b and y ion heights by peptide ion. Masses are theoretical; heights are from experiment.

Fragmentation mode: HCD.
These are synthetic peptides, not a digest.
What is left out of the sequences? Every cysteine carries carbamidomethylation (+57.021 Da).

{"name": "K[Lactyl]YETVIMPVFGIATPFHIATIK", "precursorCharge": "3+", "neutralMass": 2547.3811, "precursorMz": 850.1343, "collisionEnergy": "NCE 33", "mass_to_charge": [147.113, 260.197, 361.245, 364.187, 415.250, 432.282, 463.777, 493.229, 514.300, 517.765, 545.366, 549.819, 594.277, 634.872, 682.425, 693.345, 708.406, 757.940, 806.466, 829.493, 926.546, 937.470, 1027.594, 1028.587, 1098.631, 1133.591, 1211.715, 1268.736, 1337.681, 1415.805, 1514.873, 1611.926, 1742.966], "intensity": [240, 111, 72, 579, 73, 239, 206, 564, 289, 50, 166, 94, 166, 53, 209, 183, 177, 51, 299, 69, 999, 318, 544, 299, 903, 93, 219, 625, 75, 495, 57, 599, 96], "ann": ["y1", "y2", "y3", "b2", "y7(2+)", "y4", "y8(2+)", "b3", "y9(2+)", "b8(2+)", "y5", "y10(2+)", "b4", "y12(2+)", "y6", "b5", "y13(2+)", "y14(2+)", "y15(2+)", "y7", "y8", "b7", "y9", "y19(2+)", "y10", "b9", "y11", "y12", "b11", "y13", "y14", "y15", "y16"]}

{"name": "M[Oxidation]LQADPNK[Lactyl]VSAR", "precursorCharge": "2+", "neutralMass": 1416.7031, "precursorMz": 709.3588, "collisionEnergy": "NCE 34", "mass_to_charge": [175.119, 246.156, 261.127, 333.188, 389.185, 422.238, 432.257, 460.222, 575.249, 632.373, 746.416, 843.468, 958.495, 986.461, 1029.532, 1157.591, 1270.675], "intensity": [247, 25, 131, 120, 261, 70, 91, 19, 33, 26, 36, 999, 233, 18, 324, 268, 32], "ann": ["y1", "y2", "b2", "y3", "b3", "y7(2+)", "y4", "b4", "b5", "y5", "y6", "y7", "y8", "b8", "y9", "y10", "y11"]}

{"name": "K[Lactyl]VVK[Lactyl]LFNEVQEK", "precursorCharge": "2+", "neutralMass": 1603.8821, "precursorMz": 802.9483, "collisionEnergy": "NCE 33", "mass_to_charge": [147.113, 276.155, 300.192, 399.260, 404.214, 503.282, 599.376, 603.822, 632.325, 712.460, 746.368, 893.436, 1006.520, 1206.636, 1305.705, 1404.773], "intensity": [147, 108, 999, 530, 211, 260, 163, 27, 149, 58, 293, 564, 606, 540, 680, 72], "ann": ["y1", "y2", "b2", "b3", "y3", "y4", "b4", "y9(2+)", "y5", "b5", "y6", "y7", "y8", "y9", "y10", "y11"]}

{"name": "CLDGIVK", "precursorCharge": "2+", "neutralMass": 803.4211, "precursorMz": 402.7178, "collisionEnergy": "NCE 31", "mass_to_charge": [147.113, 246.181, 274.122, 322.703, 359.265, 389.149, 416.287, 446.170, 531.314, 559.254, 644.398], "intensity": [653, 433, 156, 6, 80, 35, 350, 164, 999, 47, 343], "ann": ["y1", "y2", "b2", "y6(2+)", "y3", "b3", "y4", "b4", "y5", "b5", "y6"]}